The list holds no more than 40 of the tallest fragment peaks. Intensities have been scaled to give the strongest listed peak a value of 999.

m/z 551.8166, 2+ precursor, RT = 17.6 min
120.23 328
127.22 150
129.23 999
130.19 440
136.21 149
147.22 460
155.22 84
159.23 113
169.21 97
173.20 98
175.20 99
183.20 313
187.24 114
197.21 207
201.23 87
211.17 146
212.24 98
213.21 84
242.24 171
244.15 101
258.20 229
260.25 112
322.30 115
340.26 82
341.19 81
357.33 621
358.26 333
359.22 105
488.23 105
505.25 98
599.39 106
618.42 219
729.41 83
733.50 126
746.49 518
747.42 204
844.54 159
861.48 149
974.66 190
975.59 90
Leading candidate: KLQDGGFPIK, 99%
Modified residues: none
Calculated mass: 1101.6182 Da
Error: +0.4 ppm
Matched intensity: 55%
Backbone bonds with an ion: 8 of 9
Neutral mass: 1101.619 Da
Marked peaks: y1 147.22; y2 260.25; y3 357.33; y6 618.42; y7 733.50; y8 861.48; y9 974.66; b2 242.24; b6 599.39; b7 746.49; y1-H2O 129.23; y3-NH3 340.26; b7-NH3 729.41; F immonium 120.23; b7 isotope 747.42; y9 isotope 975.59

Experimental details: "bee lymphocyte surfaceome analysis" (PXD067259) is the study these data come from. The specimen is from Apis mellifera. Experimental condition: material: hemocytes; extract: cell-surface tryptic shaving peptides. Protease for the digest: trypsin. Peptides were fragmented with HCD and the spectra were recorded on Orbitrap Exploris 240. Fragment tolerance: 0.5 m/z.